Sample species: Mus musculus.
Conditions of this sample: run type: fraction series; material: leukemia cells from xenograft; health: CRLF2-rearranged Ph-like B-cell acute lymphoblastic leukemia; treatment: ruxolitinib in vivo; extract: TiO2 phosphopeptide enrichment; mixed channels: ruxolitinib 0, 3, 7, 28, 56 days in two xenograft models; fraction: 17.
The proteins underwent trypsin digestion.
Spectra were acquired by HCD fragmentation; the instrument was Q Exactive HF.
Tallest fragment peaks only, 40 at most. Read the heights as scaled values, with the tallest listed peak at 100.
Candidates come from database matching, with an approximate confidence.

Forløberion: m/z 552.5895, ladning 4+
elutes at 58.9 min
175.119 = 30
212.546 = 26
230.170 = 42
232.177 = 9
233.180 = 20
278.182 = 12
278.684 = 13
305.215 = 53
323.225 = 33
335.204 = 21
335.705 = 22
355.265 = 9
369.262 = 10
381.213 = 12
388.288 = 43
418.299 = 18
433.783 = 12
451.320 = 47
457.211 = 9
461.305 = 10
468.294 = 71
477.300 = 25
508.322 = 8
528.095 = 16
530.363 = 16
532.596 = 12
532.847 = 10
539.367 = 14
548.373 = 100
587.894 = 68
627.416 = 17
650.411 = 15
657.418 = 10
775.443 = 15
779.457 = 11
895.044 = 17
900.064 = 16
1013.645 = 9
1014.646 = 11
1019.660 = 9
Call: (+304.21)-K(+304.21)ES(+79.97)PPK(+304.21)PK(+304.21)
Match confidence: 99%
Molecular formula: C73[13C]28H172N15[15N]8O27P; Mass error: +2.5 ppm; Explained intensity: 46%; Backbone bonds with an ion: 6 of 7; Source protein: Isoform 3 of Rho GTPase-activating protein 17 (Arhgap17, Q3UIA2-3); Position in protein: 495-502; Protein's organism: Mus musculus; Measured neutral mass: 2206.329 Da
Ion assignments: 305.22 [cleaved tag], 369.26 [b1++], 433.78 [b2++], 451.32 [y1], 468.29 [b3-H3PO4++], 528.10 [p-H3PO4++++], 530.36 [y2-H2O], 539.37 [y4++], 548.37 [y2], 587.89 [y5++], 627.42 [int(PPK(+304.21))]